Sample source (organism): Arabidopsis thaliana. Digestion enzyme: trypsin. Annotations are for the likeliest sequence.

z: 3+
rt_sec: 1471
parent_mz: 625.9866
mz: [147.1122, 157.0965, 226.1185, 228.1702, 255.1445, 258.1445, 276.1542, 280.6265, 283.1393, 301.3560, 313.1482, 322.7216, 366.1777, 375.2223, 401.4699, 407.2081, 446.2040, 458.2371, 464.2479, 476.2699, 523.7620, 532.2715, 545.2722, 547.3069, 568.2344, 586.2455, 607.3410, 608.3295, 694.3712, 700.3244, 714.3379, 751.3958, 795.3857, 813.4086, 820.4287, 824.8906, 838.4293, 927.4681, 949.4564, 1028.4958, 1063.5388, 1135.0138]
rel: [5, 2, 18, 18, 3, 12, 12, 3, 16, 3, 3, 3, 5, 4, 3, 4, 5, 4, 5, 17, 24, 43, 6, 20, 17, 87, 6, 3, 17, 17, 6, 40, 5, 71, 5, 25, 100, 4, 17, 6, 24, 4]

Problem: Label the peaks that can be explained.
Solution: 147.11 is y1 +K, 276.15 is y2 +E, 375.22 is y3 +V, 476.27 is y4 +T, 547.31 is y5 +A, 694.37 is y6 +F, 751.40 is y7 +G, 838.43 is y8 +S, 1063.54 is y10 +PQ, 532.27 is y10 2+, 824.89 is y16 2+, 228.17 is b2 +VK, 813.41 is b8, 407.21 is b8 2+, 258.14 is y2-H2O, 949.46 is y9-NH3, 523.76 is y10-NH3 2+, 226.12 is internal-PQ, 283.14 is internal-PGQ, 313.15 is internal-PQS, 586.25 is internal-PGQTSD

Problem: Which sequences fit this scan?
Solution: {"VKPGQTSDPQSGFATVEK": "almost certain, 99%"}

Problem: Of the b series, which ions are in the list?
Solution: b2 and b8.

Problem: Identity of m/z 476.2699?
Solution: At m/z 476.2699: y4, corresponding to the last 4 residues (TVEK), charge 1+.